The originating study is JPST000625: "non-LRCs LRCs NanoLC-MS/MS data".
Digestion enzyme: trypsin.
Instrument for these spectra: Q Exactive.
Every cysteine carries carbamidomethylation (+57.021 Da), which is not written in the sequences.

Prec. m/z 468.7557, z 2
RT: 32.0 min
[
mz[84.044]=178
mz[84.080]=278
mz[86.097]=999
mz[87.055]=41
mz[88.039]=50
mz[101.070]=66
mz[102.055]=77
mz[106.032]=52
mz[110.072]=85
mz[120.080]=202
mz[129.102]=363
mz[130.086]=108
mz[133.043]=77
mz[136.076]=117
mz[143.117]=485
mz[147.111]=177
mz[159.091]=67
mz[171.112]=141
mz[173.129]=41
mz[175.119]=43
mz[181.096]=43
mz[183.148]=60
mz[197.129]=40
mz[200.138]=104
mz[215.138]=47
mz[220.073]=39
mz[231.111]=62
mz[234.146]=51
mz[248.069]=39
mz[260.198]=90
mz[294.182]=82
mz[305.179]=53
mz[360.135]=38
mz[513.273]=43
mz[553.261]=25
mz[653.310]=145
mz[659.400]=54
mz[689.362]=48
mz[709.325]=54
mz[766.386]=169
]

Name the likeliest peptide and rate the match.
AVITEEFK (almost certain)

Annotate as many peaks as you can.
mz,ion
86.097,L/I immonium
143.117,a2
129.102,y1-H2O
84.080,K-NH3 immonium
120.080,F immonium
84.044,E-H2O immonium
147.111,y1
766.386,y6
653.310,y5
171.112,b2
130.086,y1-NH3
294.182,y2
102.055,E immonium
215.138,internal IT
197.129,internal IT-H2O
360.135,internal TEE